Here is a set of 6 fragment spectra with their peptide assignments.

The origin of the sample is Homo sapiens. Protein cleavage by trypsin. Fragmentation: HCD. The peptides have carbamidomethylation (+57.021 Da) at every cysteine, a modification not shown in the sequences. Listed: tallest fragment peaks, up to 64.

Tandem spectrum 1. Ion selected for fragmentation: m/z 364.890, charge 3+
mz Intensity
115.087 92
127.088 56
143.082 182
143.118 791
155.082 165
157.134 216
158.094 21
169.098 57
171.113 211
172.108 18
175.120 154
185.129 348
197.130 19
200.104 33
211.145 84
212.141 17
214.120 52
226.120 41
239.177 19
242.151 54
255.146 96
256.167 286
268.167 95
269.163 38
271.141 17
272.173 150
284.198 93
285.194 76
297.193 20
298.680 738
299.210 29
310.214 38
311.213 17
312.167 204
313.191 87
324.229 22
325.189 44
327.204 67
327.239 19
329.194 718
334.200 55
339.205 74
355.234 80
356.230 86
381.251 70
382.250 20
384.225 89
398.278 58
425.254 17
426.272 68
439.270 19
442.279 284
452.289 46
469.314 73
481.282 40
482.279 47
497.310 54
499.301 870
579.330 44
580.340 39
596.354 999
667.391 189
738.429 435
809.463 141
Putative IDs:
* GLLAAAPGLGPR (near certain, 99%)
Formula: C49H85N15O13; Calculated monoisotopic mass: 1091.6451 Da; Bonds covered: 10 of 11; Order taken from the database: G1-L2
Peak labels:
115.087,internal AA-CO
127.088,internal PG-CO
143.082,internal AA
143.118,a2
155.082,internal PG
157.134,internal LA-CO
158.094,y1-NH3
169.098,internal AP
171.113,b2
175.120,y1
185.129,internal LA
214.120,internal AAA
226.120,internal APG
255.146,y2-NH3
256.167,internal LAA
268.167,internal PGL
272.173,y2
284.198,b3
298.680,y6++
312.167,y3-NH3
325.189,internal PGLG
327.204,internal LAAA
327.239,a4
329.194,y3
334.200,y7++
339.205,internal APGL
355.234,b4
398.278,a5
425.254,y4-NH3
426.272,b5
442.279,y4
469.314,a6
482.279,y5-NH3
497.310,b6
499.301,y5
579.330,y6-NH3
596.354,y6
667.391,y7
738.429,y8
809.463,y9

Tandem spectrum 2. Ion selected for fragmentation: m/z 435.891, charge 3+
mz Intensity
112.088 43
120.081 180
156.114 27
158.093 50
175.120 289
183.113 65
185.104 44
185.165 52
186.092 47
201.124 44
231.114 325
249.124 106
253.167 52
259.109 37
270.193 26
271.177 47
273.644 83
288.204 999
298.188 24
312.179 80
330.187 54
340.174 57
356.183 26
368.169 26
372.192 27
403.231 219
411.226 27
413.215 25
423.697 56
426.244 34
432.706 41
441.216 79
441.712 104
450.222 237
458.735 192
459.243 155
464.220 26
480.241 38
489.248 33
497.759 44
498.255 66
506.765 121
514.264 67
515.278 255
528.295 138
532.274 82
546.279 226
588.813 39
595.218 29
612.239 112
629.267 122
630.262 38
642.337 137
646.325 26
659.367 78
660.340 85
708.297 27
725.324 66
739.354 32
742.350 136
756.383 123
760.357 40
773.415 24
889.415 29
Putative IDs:
* EFLRNNEDLR (near certain, 99%)
Formula: C55H88N18O19; Calculated monoisotopic mass: 1304.6473 Da; Bonds covered: 9 of 9; Order taken from the database: none
Peak labels:
112.088,imm R-NH3
120.081,imm F
158.093,y1-NH3
175.120,y1
249.124,a2
259.109,b2-H2O
270.193,y2-H2O
271.177,y2-NH3
288.204,y2
372.192,b3-H2O
403.231,y3
450.222,y7-NH3++
458.735,y7++
506.765,y8-NH3++
514.264,y4-H2O
515.278,y8++
528.295,b4-H2O
532.274,y4
588.813,y9++
642.337,b5-H2O
646.325,y5
742.350,y6-H2O
756.383,b6-H2O
760.357,y6

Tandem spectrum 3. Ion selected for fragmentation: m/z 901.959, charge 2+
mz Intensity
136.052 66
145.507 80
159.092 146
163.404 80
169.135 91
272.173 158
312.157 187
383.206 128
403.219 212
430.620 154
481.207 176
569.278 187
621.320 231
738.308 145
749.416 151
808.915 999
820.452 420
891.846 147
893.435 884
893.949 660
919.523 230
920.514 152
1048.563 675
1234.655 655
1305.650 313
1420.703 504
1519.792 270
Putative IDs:
* WPVDAWEVAKAFMPR (near certain, 99%)
Formula: C86H123N21O20S; Calculated monoisotopic mass: 1801.8974 Da; Bonds covered: 11 of 14; Order taken from the database: D4-A5, A11-F12, P14-R15
Peak labels:
159.092,imm W
272.173,y2
312.157,internal PVD
383.206,b3
403.219,y3
569.278,b5
621.320,y5
749.416,y6
808.915,y14++
820.452,y7
893.435,p-NH3++
919.523,y8
1048.563,y9
1234.655,y10
1420.703,y12
1519.792,y13

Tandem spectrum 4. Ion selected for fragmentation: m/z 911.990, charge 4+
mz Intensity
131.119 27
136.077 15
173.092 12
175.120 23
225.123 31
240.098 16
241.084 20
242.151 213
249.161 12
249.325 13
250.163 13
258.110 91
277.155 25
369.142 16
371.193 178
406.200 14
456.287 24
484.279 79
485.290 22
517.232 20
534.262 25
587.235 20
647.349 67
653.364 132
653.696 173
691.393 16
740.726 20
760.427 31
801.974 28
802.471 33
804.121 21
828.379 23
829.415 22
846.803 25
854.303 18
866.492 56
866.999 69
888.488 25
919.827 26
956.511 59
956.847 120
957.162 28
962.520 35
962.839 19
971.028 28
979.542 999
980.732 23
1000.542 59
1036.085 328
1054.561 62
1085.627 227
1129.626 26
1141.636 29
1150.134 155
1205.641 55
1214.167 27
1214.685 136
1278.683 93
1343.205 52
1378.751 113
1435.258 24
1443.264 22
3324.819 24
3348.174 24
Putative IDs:
* LQEIYLQAEEQEVLPEELSNRLEVVKEFLR via the M+1 peak (very likely, 90%)
Formula: C163H263N41O53; Calculated monoisotopic mass: 3642.9145 Da; Bonds covered: 16 of 29; Order taken from the database: L1-Q2, P15-E16, L18-L29
Peak labels:
136.077,imm Y
175.120,y1
225.123,b2-NH3
240.098,internal QE-H2O
242.151,b2
249.161,internal IY-CO
258.110,internal QE
277.155,internal IY
371.193,b3
406.200,internal EIY
484.279,b4
534.262,internal QEIY
647.349,b5
653.364,y16+++
653.696,y16+++ isotope
760.427,b6
801.974,y13++
802.471,y13++ isotope
866.492,y14++
866.999,y14++ isotope
888.488,b7
971.028,y16-NH3++
979.542,y16++
1036.085,y17++
1085.627,y18++
1141.636,y19-NH3++
1150.134,y19++
1214.167,y20++
1278.683,y21++
1343.205,y22++

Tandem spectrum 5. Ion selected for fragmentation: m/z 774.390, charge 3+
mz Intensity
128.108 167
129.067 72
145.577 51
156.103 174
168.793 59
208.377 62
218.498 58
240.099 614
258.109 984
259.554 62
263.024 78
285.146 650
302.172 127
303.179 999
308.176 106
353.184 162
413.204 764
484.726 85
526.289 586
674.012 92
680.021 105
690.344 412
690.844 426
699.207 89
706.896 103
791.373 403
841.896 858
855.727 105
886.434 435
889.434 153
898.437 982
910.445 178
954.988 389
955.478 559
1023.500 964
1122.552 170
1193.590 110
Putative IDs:
* (ac)-IEQLLTSDWAVHIPEEDQR (near certain, 99%)
Formula: C102H157N27O35; Calculated monoisotopic mass: 2320.1335 Da; Bonds covered: 12 of 18; Order taken from the database: S7-D8, I13-D17, Q18-R19
Peak labels:
128.108,a1
156.103,b1
240.099,internal EQ-H2O
258.109,internal EQ
285.146,b2
302.172,internal LTS
303.179,y2
308.176,internal AVH
413.204,b3
526.289,b4
690.344,y11++
690.844,y11++ isotope
791.373,y13++
841.896,y14++
886.434,y7
889.434,y15-H2O++
898.437,y15++
954.988,y16++
1023.500,y8
1122.552,y9
1193.590,y10

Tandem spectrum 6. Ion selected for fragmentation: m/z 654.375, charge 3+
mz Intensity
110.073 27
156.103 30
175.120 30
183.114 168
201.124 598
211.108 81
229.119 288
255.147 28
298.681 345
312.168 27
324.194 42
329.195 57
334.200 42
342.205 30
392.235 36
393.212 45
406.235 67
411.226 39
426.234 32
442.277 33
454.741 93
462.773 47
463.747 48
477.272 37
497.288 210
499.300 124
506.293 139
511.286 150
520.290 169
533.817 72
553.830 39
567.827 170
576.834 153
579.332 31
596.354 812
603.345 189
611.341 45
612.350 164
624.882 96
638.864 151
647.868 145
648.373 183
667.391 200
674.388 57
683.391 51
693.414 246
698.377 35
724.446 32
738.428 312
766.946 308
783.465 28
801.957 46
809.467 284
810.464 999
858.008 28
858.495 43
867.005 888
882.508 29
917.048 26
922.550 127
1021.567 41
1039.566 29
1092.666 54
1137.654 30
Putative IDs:
* EVLSFHRGLLAAAPGLGPR (near certain, 99%)
Formula: C89H145N27O23; Calculated monoisotopic mass: 1960.1007 Da; Bonds covered: 16 of 18; Order taken from the database: E1-V2, G17-P18
Peak labels:
110.073,imm H
175.120,y1
201.124,a2
211.108,b2-H2O
229.119,b2
255.147,y2-NH3
298.681,y6++
312.168,y3-NH3
324.194,b3-H2O
329.195,y3
334.200,y7++
342.205,b3
411.226,b4-H2O
426.234,b7-H2O++
442.277,y4
454.741,b8-H2O++
463.747,b8++
499.300,y5
511.286,b9-H2O++
520.290,b9++
567.827,b10-H2O++
576.834,b10++
579.332,y6-NH3
596.354,y6
603.345,b11-H2O++
612.350,b11++
624.882,y13++
638.864,b12-H2O++
647.868,b12++
648.373,p-H2O+++
667.391,y7
674.388,b13-H2O++
683.391,b13++
693.414,y14++
738.428,y8
766.946,y15++
801.957,y16-NH3++
809.467,y9
810.464,y16++
858.008,y17-H2O++
858.495,y17-NH3++
867.005,y17++
922.550,y10
1021.567,b9-H2O
1039.566,b9
1092.666,y12